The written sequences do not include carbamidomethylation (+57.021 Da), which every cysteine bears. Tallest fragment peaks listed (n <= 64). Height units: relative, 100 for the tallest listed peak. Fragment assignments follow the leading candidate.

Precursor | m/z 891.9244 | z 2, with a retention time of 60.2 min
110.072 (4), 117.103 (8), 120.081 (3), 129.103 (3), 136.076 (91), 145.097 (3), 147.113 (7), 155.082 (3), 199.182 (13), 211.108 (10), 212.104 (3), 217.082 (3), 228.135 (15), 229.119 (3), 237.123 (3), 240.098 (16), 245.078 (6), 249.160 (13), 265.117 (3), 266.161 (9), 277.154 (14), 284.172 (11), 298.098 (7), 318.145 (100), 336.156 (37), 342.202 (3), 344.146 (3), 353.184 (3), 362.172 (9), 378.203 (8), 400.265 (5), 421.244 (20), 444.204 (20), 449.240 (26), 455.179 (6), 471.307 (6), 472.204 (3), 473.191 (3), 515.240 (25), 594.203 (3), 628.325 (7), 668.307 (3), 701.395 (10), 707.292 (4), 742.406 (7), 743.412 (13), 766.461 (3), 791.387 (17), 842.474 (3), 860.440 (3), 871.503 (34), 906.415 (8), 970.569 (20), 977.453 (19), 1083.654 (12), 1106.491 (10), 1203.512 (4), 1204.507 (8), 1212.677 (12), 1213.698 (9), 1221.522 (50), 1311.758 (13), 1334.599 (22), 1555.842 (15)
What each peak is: 147.113 [y1 +K] | 284.172 [y2 +H] | 444.204 [y3 +C] | 515.240 [y4 +A] | 628.325 [y5 +I] | 791.387 [y6 +Y] | 906.415 [y7 +D] | 977.453 [y8 +A] | 1106.491 [y9 +E] | 1221.522 [y10 +D] | 1334.599 [y11 +I] | 336.156 [b3 +ATY] | 449.240 [b4 +L] | 129.103 [y1-18] | 266.161 [y2-18] | 1203.512 [y10-18] | 155.082 [b2-18] | 318.145 [b3-18] | 145.097 [a2] | 421.244 [a4] | 217.082 [int DE-28] | 229.119 [int ID] | 237.123 [int TY-28] | 245.078 [int DE] | 249.160 [int YL-28] | 265.117 [int TY] | 277.154 [int YL] | 298.098 [int CH] | 342.202 [int LID] | 378.203 [int TYL] | 110.072 [imm H] | 136.076 [imm Y]
Peptide: ATYLIDEADYIACHK
Estimated probability: 99%
Also possible: n/a
Modified residues: only the fixed ones
Monoisotopic mass: 1781.8294 Da
Mass error: +2.7 ppm
Share of listed intensity explained: 67%
Bond coverage: 12 of 14
Protein match: Pyruvate:ferredoxin oxidoreductase (pfo, Q183B6)

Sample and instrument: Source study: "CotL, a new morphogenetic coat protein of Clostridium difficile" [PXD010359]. The sample was prepared from Clostridioides difficile 630. Sample details: strain: 630; material: spores; extract: total spore proteins, urea 8 M. Protease for the digest: trypsin. How were the spectra acquired? On Q Exactive HF, using HCD.